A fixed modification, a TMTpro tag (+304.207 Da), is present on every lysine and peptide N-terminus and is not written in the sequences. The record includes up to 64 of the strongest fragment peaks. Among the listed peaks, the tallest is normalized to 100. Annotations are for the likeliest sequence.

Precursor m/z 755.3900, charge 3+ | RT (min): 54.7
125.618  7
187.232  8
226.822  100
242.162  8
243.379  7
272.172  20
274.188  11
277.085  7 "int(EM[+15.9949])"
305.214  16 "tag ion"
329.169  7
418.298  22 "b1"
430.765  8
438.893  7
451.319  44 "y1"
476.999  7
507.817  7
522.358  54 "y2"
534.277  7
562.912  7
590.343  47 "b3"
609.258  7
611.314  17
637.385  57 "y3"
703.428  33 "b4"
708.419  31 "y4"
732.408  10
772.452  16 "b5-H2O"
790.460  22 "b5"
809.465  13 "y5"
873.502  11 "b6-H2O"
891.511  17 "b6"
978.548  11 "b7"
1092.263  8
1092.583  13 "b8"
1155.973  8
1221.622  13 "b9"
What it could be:
- IGDISTSNEM[+15.9949]STADAK (0.99)
Formula: C81[13C]14H160N20[15N]4O36S
Calculated mass: 2263.1499 Da
Mass error: -0.8 ppm
Explained intensity: 62%
Backbone bonds with an ion: 13 of 15
Observed mass: 2263.148 Da

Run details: Digest: trypsin. Run on Orbitrap Fusion Lumos.